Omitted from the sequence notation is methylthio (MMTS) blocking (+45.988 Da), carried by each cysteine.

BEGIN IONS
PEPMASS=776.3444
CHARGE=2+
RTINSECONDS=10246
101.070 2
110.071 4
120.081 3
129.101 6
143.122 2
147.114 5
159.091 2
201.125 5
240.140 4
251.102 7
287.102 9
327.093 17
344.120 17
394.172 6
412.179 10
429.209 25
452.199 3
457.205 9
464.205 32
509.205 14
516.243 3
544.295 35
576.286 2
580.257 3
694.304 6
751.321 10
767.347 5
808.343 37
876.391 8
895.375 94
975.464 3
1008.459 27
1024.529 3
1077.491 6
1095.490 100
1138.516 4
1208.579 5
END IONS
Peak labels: y1 at 147.114, y4 at 452.199, y6 at 580.257, y8 at 694.304, y9 at 751.321, y10 at 808.343, y11 at 895.375, y12 at 1008.459, y13 at 1095.490, y14 at 1208.579, b4 at 344.120, b5 at 457.205, y1-H2O at 129.101, b4-NH3 at 327.093, a5 at 429.209, parent-H2O^2 at 767.347, IS internal at 201.125
Sequence: GNDGISISGGGGAGGCVK [confident, 99%]
Modifications: only the fixed ones
Formula: C60H102N20O24S2
Calculated monoisotopic mass: 1550.6817 Da
Share of listed intensity explained: 70%
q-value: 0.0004
Observed mass: 1550.674 Da

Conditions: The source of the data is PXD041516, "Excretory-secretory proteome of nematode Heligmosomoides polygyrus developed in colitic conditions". The sample analysed here came from Heligmosomoides polygyrus bakeri. Sample conditions: material: excretory-secretory products; time: L4 stage (6 days post infection). Protease: trypsin. Instrument = LTQ Orbitrap Elite.